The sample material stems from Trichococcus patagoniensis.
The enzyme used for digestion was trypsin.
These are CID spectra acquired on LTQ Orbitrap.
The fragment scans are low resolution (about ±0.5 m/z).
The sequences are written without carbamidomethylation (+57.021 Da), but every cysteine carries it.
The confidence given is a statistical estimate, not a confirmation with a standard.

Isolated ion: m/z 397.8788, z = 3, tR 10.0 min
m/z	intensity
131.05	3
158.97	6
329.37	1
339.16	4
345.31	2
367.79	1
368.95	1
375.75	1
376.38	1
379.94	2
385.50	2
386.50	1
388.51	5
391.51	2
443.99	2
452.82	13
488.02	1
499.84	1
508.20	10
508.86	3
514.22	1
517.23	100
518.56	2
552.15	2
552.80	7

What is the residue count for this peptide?
It has 10 residues.

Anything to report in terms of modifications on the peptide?
Yes. The peptide carries the following: oxidation on M6.

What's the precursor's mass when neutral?
In daltons, 1190.615, from (m/z − 1.00728) × 3.

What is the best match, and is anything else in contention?
SAEQVM[Oxidation]INKR, 0.99

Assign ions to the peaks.
mz,ion
339.16,y5++
452.82,y7++
517.23,y8++
552.80,y9++
158.97,b2
508.20,y8-H2O++
131.05,a2